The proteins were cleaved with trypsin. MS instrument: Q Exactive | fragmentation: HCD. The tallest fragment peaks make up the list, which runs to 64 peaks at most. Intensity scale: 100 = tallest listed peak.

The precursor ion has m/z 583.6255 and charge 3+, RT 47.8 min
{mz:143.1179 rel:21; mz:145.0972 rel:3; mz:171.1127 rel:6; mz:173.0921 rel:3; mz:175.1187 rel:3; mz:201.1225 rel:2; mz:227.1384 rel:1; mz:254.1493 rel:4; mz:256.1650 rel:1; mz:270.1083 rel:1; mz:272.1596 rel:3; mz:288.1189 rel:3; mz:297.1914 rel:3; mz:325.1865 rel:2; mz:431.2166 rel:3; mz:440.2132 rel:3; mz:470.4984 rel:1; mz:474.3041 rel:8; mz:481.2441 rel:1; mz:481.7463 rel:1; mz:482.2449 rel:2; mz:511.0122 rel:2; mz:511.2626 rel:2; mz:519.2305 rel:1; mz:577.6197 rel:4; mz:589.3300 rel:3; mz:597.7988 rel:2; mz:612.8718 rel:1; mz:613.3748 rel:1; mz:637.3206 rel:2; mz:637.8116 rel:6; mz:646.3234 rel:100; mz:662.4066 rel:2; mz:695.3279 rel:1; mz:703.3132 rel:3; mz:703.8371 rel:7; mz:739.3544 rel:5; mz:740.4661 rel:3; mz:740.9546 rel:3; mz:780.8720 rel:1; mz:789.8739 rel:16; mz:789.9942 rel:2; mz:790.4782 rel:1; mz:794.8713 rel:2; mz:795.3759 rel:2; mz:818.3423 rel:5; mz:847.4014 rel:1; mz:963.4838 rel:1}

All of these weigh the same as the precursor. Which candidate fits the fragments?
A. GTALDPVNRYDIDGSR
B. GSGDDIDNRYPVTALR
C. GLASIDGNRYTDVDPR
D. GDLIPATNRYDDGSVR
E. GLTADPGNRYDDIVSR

Option E. Matched b and y ions stand at 4 for A, 1 for B, 5 for C, 1 for D and 10 for E.

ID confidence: very high
Labelled peaks: a2 at 143.12, TA-CO internal at 145.10, b2 at 171.11, TA internal at 173.09, y1 at 175.12, b3-H2O at 254.15, DPG internal at 270.11, b3 at 272.16, TAD internal at 288.12, b4-H2O at 325.19, b5-H2O at 440.21, y4 at 474.30, parent-H2O^3+ at 577.62, y5 at 589.33, y10^2+ at 597.80, y11-H2O^2+ at 637.32, y11-NH3^2+ at 637.81, y11^2+ at 646.32, y12-NH3^2+ at 695.33, PGNRYD internal at 703.31, y12^2+ at 703.84, y13^2+ at 739.35, y14-H2O^2+ at 780.87, y14^2+ at 789.87